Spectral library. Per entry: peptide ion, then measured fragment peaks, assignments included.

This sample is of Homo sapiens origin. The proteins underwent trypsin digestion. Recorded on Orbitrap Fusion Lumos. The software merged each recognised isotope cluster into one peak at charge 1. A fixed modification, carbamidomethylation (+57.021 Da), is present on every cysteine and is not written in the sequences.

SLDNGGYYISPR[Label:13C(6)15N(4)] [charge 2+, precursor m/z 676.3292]
BEGIN PEAKS
  136.076 = 407 (Y immonium)
  159.092 = 50
  173.129 = 618 (a2)
  201.124 = 230 (b2)
  233.129 = 49
  282.181 = 147 (y2)
  316.151 = 98 (b3)
  317.190 = 44
  350.182 = 42
  369.213 = 452 (y3)
  482.297 = 202 (y4)
  527.211 = 72 (b6-NH3)
  597.262 = 116
  645.360 = 476 (y5)
  661.369 = 121
  662.281 = 50
  760.436 = 130
  783.341 = 154
  796.437 = 165
  808.424 = 250 (y6)
  824.431 = 175
  865.446 = 374 (y7)
  895.501 = 42
  897.385 = 155
  922.468 = 598 (y8)
  995.430 = 41
  997.427 = 40
  998.432 = 201
  1019.487 = 43 (y9-NH3)
  1036.510 = 444 (y9)
  1097.499 = 92
  1133.525 = 59 (y10-H2O)
  1134.510 = 243 (y10-NH3)
  1151.537 = 1000 (y10)
  1334.637 = 82
  1418.680 = 44
  1643.782 = 93
  1660.809 = 190
  1740.843 = 195
  1757.861 = 554
END PEAKS
Chance of being right: 0.99